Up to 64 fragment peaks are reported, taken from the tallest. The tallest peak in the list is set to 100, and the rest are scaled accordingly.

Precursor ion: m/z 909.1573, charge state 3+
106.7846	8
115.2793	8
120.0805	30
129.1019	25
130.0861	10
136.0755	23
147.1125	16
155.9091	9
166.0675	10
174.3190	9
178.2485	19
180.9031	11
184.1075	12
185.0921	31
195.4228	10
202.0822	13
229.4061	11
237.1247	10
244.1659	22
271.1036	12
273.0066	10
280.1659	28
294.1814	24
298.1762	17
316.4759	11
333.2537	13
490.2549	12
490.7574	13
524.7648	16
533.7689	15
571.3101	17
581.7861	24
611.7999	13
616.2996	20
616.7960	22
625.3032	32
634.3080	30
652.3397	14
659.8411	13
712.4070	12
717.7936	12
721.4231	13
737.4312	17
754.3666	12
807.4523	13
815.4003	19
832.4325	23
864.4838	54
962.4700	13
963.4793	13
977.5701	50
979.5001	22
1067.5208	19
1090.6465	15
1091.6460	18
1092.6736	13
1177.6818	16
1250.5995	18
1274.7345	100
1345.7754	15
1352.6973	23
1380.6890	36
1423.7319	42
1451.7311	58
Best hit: QSSRPYLFSNSLAPSIIGASLE[+14.0157]VFK (0.80)
Observed mass: 2724.450 Da
Fragment ions:
106.7846	8 (n/a)
115.2793	8 (n/a)
120.0805	30 (imm F)
129.1019	25 (y1-H2O)
130.0861	10 (y1-NH3)
136.0755	23 (imm Y)
147.1125	16 (y1)
155.9091	9 (n/a)
166.0675	10 (n/a)
174.3190	9 (n/a)
178.2485	19 (n/a)
180.9031	11 (n/a)
184.1075	12 (n/a)
185.0921	31 (internal PS)
195.4228	10 (n/a)
202.0822	13 (internal SN)
229.4061	11 (n/a)
237.1247	10 (n/a)
244.1659	22 (n/a)
271.1036	12 (n/a)
273.0066	10 (n/a)
280.1659	28 (internal PSI-H2O)
294.1814	24 (y2)
298.1762	17 (internal PSI)
316.4759	11 (n/a)
333.2537	13 (n/a)
490.2549	12 (b8^2)
490.7574	13 (b8^2 13C)
524.7648	16 (b9-H2O^2)
533.7689	15 (b9^2)
571.3101	17 (n/a)
581.7861	24 (b10-H2O^2)
611.7999	13 (n/a)
616.2996	20 (n/a)
616.7960	22 (n/a)
625.3032	32 (b11-H2O^2)
634.3080	30 (b11^2)
652.3397	14 (n/a)
659.8411	13 (n/a)
712.4070	12 (n/a)
717.7936	12 (n/a)
721.4231	13 (y14-NH3^2)
737.4312	17 (n/a)
754.3666	12 (n/a)
807.4523	13 (n/a)
815.4003	19 (b7-NH3)
832.4325	23 (b7)
864.4838	54 (y8)
962.4700	13 (b8-NH3)
963.4793	13 (b8-NH3 13C)
977.5701	50 (y9)
979.5001	22 (b8)
1067.5208	19 (n/a)
1090.6465	15 (y10)
1091.6460	18 (y10 13C)
1092.6736	13 (n/a)
1177.6818	16 (y11)
1250.5995	18 (n/a)
1274.7345	100 (y12)
1345.7754	15 (y13)
1352.6973	23 (a12)
1380.6890	36 (b12)
1423.7319	42 (a13)
1451.7311	58 (b13)

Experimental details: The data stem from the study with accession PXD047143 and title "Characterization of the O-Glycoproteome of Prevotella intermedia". The material is from Prevotella intermedia ATCC 25611 = DSM 20706. Recorded for this sample: strain: ATCC 25611. The protein sample was treated with trypsin for digestion. Which instrument? Orbitrap Fusion Lumos.